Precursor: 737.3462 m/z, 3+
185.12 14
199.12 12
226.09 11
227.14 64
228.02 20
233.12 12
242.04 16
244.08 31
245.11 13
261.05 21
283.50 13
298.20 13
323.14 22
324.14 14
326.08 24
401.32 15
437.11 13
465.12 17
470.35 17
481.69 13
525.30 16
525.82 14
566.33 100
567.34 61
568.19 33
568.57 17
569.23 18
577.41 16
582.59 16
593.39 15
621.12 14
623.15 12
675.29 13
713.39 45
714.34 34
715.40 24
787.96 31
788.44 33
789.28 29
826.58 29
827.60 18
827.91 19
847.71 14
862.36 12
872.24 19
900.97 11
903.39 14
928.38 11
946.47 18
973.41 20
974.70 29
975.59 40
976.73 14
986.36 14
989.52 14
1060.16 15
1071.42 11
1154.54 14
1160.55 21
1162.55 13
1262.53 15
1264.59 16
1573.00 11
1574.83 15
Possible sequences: {"RSYAVHITSFWDEPWC[Carbamidomethyl]R": 0.95}
Modified residues: carbamidomethylation on C16 | Monoisotopic mass: 2209.0163 Da | Error: +0.2 ppm | Share of listed intensity explained: 17% | Bond coverage: 5 of 16 | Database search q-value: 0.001 | Order not fixed by the main ion series: R1-S2, Y3-V5, H6-T8, S9-F10, D12-R17
Peak annotations: b2-H2O 226.09, b2-NH3 227.14, b2 244.08, b8++ 465.12, b5 577.41, b11++ 675.29, b13-H2O++ 787.96, y6 862.36, b8 928.38, b10 1162.55, b13-H2O 1574.83

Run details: The proteins had been digested by trypsin. What were the spectra measured on? Orbitrap Fusion. MS2 resolution: low (0.5 m/z tolerance).